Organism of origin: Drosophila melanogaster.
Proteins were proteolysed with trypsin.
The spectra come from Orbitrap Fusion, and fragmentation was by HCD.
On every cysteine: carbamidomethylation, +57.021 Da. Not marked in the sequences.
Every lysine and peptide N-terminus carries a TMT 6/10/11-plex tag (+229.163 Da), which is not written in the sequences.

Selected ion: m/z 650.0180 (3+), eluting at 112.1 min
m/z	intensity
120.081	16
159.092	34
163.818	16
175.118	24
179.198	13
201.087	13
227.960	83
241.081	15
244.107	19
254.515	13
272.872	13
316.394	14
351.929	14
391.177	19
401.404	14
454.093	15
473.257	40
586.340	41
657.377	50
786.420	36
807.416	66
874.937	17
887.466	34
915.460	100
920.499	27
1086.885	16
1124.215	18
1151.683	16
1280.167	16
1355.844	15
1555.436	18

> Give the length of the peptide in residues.
Number of residues: 14.

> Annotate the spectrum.
915.460 b6; 807.416 y6; 657.377 b4; 586.340 b3; 473.257 b2; 786.420 b5; 159.092 immonium W; 887.466 a6; 920.499 y7; 175.118 y1; 244.107 internal-GW; 391.177 internal-GWF; 120.081 immonium F; 201.087 internal-AE

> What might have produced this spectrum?
QDIAEELLGWFLER
Conf.: 0.99

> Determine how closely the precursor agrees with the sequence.
The calculated m/z comes out at 650.0174, for an error of +0.9 ppm.